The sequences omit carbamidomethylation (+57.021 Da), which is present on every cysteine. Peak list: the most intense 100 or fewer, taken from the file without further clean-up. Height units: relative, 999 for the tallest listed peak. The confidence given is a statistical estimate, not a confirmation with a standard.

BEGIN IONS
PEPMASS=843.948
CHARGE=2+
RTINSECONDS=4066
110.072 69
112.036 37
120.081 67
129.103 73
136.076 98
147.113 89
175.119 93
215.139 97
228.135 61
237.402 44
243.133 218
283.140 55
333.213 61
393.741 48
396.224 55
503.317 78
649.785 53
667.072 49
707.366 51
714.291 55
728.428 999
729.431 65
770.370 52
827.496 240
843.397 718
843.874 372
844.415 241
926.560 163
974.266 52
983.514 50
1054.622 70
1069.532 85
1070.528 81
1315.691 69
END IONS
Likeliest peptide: IEESSSQVVPQGISVK [99%]
Molecular formula: C72H123N19O27
Bond coverage: 8 of 15
Source protein: Microtubule-actin cross-linking factor 1, isoforms 1/2/3/4/5 (MACF1, Q9UPN3)
Precursor neutral mass: 1685.881 Da
Order taken from the database: I1-E2, E3-S6, P10-Q11, G12-I13, S14-V15
Peak assignments:
- 129.103: y1-H2O
- 147.113: y1
- 215.139: a2
- 228.135: QV internal
- 243.133: b2
- 283.140: PQG internal
- 333.213: y3
- 396.224: PQGI internal
- 503.317: y5
- 728.428: y7
- 729.431: y7 isotope
- 827.496: y8
- 926.560: y9
- 1054.622: y10

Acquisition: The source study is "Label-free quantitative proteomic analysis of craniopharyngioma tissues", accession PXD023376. The sample was taken from Homo sapiens. Conditions of this sample: material: tumor tissue; clinical group: adamantinomatous craniopharyngioma. The enzyme used for digestion was trypsin. The spectra come from Q Exactive Plus, and fragmentation was by HCD.